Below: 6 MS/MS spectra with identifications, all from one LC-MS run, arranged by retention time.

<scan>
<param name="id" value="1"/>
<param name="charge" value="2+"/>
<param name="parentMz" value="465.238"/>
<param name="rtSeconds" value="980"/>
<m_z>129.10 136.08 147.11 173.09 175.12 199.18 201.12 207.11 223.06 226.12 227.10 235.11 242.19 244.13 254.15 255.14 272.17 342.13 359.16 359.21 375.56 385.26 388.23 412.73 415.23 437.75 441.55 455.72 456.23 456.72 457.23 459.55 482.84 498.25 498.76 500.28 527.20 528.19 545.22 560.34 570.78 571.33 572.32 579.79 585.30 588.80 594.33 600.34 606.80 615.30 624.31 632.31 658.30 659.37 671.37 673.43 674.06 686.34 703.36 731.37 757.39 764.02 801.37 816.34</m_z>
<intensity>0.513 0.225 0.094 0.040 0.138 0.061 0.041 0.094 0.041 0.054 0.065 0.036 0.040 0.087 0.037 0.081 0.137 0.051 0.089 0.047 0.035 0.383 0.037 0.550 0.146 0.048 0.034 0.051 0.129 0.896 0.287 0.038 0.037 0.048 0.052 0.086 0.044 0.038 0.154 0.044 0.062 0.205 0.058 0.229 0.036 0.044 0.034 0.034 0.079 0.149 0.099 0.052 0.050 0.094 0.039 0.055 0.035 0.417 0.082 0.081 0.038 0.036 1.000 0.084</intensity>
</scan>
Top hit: KDDADLPR, probability 99%
Observed mass: 928.461 Da
Assigned peaks:
y1 175.12
b2-H2O 226.12
b2-NH3 227.10
b2 244.13
y2-NH3 255.14
y2 272.17
b3-NH3 342.13
b3 359.16
y3 385.26
precursor-H2O^2 456.23
precursor-NH3^2 456.72
y4 500.28
b5-NH3 528.19
b5 545.22
y5 571.33
b6 658.30
y6 686.34
y7 801.37

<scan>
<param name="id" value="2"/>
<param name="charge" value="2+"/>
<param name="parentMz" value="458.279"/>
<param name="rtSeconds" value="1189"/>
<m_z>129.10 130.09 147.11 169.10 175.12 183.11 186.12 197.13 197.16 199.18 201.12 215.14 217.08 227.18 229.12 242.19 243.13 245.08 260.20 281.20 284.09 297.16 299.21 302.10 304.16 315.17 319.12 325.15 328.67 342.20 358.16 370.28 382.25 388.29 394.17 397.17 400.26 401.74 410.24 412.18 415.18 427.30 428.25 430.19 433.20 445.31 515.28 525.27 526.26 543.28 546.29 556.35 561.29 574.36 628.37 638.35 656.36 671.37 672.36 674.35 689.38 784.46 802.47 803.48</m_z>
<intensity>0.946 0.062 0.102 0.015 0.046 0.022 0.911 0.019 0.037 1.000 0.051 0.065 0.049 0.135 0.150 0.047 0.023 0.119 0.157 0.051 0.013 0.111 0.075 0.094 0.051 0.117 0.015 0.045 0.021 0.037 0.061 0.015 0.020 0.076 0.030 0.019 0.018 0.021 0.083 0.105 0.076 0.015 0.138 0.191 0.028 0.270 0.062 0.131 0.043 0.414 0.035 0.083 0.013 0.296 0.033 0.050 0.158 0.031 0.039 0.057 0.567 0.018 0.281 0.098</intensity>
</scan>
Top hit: ILDEGKIK, probability 99%
Observed mass: 914.543 Da
Assigned peaks:
y1-H2O 129.10
y1-NH3 130.09
y1 147.11
GK internal 186.12
a2 199.18
LD-CO internal 201.12
DE-CO internal 217.08
b2 227.18
LD internal 229.12
y2-H2O 242.19
DE internal 245.08
y2 260.20
DEG-H2O internal 284.09
EGK-H2O internal 297.16
GKI internal 299.21
DEG internal 302.10
EGK internal 315.17
b3 342.20
LDE internal 358.16
y3-H2O 370.28
y3 388.29
y7^2 401.74
LDEG internal 415.18
y4-H2O 427.30
EGKI internal 428.25
DEGK internal 430.19
y4 445.31
y5-H2O 556.35
y5 574.36
a6 628.37
b6-H2O 638.35
b6 656.36
y6-H2O 671.37
y6-NH3 672.36
y6 689.38
y7-H2O 784.46
y7 802.47

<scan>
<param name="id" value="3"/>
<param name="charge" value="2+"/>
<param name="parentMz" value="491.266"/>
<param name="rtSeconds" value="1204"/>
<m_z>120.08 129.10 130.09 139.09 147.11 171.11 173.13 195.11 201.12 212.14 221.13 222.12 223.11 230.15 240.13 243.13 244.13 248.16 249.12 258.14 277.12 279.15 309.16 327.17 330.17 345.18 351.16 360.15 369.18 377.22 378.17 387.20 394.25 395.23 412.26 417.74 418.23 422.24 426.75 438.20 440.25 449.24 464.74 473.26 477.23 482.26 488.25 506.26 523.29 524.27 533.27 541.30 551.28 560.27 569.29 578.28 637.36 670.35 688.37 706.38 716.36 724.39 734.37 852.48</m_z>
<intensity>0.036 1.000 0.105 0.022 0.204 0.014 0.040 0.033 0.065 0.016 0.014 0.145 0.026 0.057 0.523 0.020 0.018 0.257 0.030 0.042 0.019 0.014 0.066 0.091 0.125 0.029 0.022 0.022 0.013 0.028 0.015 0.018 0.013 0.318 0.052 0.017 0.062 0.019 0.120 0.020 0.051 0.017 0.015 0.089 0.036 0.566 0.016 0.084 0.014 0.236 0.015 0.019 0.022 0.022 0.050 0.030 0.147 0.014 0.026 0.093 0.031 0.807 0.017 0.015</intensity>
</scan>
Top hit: EKSLEFTK, probability 99%
Observed mass: 980.517 Da
Assigned peaks:
immonium F 120.08
y1-H2O 129.10
y1-NH3 130.09
y1 147.11
SL-CO internal 173.13
SL internal 201.12
FT-CO internal 221.13
a2 230.15
b2-H2O 240.13
LE internal 243.13
y2 248.16
FT internal 249.12
b2 258.14
EF internal 277.12
b3-H2O 327.17
SLE internal 330.17
b3 345.18
EFT-H2O internal 360.15
y3-H2O 377.22
EFT internal 378.17
y3 395.23
y7-H2O^2 417.74
y7-NH3^2 418.23
y7^2 426.75
b4-H2O 440.25
SLEF internal 477.23
precursor-H2O^2 482.26
y4-H2O 506.26
y4 524.27
b5-H2O 569.29
y5 637.36
y6-H2O 706.38
b6-H2O 716.36
y6 724.39
b6 734.37
y7 852.48

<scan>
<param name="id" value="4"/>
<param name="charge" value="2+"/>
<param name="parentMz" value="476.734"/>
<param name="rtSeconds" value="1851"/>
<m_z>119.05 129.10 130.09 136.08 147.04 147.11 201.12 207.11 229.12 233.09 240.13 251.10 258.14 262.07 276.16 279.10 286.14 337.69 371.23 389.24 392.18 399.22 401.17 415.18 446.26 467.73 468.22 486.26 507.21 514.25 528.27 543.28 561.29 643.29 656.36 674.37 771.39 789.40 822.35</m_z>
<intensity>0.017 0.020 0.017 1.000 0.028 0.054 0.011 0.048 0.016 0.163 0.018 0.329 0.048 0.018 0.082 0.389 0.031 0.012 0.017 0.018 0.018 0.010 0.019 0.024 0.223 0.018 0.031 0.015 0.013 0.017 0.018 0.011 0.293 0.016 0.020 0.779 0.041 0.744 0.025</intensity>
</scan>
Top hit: YDLDGLEK, probability 99%
Observed mass: 951.453 Da
Assigned peaks:
y1-H2O 129.10
y1-NH3 130.09
immonium Y 136.08
y1 147.11
DL-CO internal 201.12
DL internal 229.12
a2 251.10
y2-H2O 258.14
y2 276.16
b2 279.10
LDG internal 286.14
y6^2 337.69
y3-H2O 371.23
y3 389.24
b3 392.18
LDGL internal 399.22
DLDG internal 401.17
DGLE internal 415.18
y4 446.26
precursor-H2O^2 467.73
precursor-NH3^2 468.22
b4 507.21
y5-H2O 543.28
y5 561.29
y6-H2O 656.36
y6 674.37
y7-H2O 771.39
y7 789.40

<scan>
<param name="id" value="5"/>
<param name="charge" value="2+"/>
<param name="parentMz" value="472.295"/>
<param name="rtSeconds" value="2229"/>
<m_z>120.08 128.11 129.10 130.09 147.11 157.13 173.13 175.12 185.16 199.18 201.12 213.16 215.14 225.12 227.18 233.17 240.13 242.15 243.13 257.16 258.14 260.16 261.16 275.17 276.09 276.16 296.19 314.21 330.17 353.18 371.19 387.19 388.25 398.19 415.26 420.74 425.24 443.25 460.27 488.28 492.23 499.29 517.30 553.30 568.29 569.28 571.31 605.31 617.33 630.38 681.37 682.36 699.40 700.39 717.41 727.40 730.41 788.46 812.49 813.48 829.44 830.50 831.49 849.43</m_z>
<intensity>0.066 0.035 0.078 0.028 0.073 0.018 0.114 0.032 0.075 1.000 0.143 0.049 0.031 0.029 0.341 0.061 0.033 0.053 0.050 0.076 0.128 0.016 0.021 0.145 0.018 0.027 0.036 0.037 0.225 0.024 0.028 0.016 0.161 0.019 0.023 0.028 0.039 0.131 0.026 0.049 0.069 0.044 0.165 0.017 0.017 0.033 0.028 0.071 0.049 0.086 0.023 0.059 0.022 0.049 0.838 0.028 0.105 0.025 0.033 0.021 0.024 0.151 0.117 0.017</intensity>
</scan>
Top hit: LLSIELQK, probability 99%
Observed mass: 942.575 Da
Assigned peaks:
y1-H2O 129.10
y1-NH3 130.09
y1 147.11
LS-CO internal 173.13
a2 199.18
LS internal 201.12
IE-CO internal 215.14
IE-H2O internal 225.12
b2 227.18
LQ internal 242.15
IE internal 243.13
y2-H2O 257.16
y2-NH3 258.14
y2 275.17
b3-H2O 296.19
b3 314.21
SIE internal 330.17
y3 388.25
LSIE internal 443.25
y4-H2O 499.29
y4 517.30
y5 630.38
y6-H2O 699.40
y6-NH3 700.39
y6 717.41
y7-H2O 812.49
y7 830.50

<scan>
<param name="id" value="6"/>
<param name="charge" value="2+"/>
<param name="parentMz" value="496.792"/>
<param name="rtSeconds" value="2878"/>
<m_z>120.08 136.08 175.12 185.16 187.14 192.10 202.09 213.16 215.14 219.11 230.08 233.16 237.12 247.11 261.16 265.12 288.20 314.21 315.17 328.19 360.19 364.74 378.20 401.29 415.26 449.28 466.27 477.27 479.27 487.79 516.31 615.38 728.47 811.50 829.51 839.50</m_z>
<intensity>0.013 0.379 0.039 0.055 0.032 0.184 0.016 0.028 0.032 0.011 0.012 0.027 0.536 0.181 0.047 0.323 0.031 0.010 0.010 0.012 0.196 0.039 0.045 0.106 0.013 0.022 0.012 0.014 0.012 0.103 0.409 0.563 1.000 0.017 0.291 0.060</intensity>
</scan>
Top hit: YTLVDILR, probability 99%
Observed mass: 991.569 Da
Assigned peaks:
immonium Y 136.08
y1 175.12
LV-CO internal 185.16
TL-CO internal 187.14
LV internal 213.16
TL internal 215.14
a2 237.12
b2-H2O 247.11
b2 265.12
y2 288.20
TLV internal 314.21
LVD internal 328.19
b3-H2O 360.19
y6^2 364.74
b3 378.20
y3 401.29
y7^2 415.26
a4 449.28
b4 477.27
precursor-H2O^2 487.79
y4 516.31
y5 615.38
y6 728.47
y7-H2O 811.50
y7 829.51

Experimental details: Fragmentation | HCD. The peptides are synthetic standards.